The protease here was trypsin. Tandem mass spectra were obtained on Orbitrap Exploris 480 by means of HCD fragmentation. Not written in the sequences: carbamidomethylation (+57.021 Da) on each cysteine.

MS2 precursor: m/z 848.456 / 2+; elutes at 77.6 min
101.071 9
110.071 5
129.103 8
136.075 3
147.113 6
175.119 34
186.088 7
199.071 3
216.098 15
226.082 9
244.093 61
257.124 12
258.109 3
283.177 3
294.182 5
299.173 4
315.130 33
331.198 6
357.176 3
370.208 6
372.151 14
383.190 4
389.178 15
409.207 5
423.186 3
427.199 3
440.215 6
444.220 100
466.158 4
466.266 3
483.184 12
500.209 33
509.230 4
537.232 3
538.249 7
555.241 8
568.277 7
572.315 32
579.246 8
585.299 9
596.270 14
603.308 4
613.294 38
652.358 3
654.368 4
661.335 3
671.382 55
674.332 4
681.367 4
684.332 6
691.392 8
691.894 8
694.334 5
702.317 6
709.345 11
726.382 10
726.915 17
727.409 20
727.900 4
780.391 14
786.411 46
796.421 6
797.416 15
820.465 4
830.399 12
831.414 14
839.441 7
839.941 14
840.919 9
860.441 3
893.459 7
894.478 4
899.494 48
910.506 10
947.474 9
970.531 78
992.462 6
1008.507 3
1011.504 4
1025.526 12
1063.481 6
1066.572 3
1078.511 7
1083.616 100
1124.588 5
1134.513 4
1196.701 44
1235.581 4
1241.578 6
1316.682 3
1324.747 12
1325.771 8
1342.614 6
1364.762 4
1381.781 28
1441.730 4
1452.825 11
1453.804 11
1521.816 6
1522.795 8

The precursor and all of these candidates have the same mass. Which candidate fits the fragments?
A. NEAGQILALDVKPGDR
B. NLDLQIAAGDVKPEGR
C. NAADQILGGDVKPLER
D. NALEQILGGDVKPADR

Selected: A, NEAGQILALDVKPGDR.

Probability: 99%
Interpreted peaks:
- 101.071: imm. Q
- 175.119: y1
- 186.088: int(GQ)
- 216.098: a2
- 226.082: b2-H2O
- 244.093: b2
- 257.124: int(AGQ)
- 258.109: int(EAG)
- 283.177: int(KPG)
- 299.173: int(GQI)
- 315.130: b3
- 370.208: int(AGQI)
- 372.151: b4
- 444.220: y4
- 483.184: b5-NH3
- 500.209: b5
- 572.315: y5
- 585.299: a6
- 596.270: b6-NH3
- 613.294: b6
- 671.382: y6
- 691.392: y13²⁺
- 691.894: y13²⁺ isotope
- 709.345: b7-NH3
- 726.382: b7
- 726.915: y14²⁺
- 780.391: b8-NH3
- 786.411: y7
- 797.416: b8
- 839.941: parent-NH3²⁺
- 899.494: y8
- 910.506: b9
- 970.531: y9
- 1008.507: b10-NH3
- 1025.526: b10
- 1083.616: y10
- 1124.588: b11
- 1196.701: y11
- 1324.747: y12
- 1364.762: y13-NH3
- 1381.781: y13
- 1452.825: y14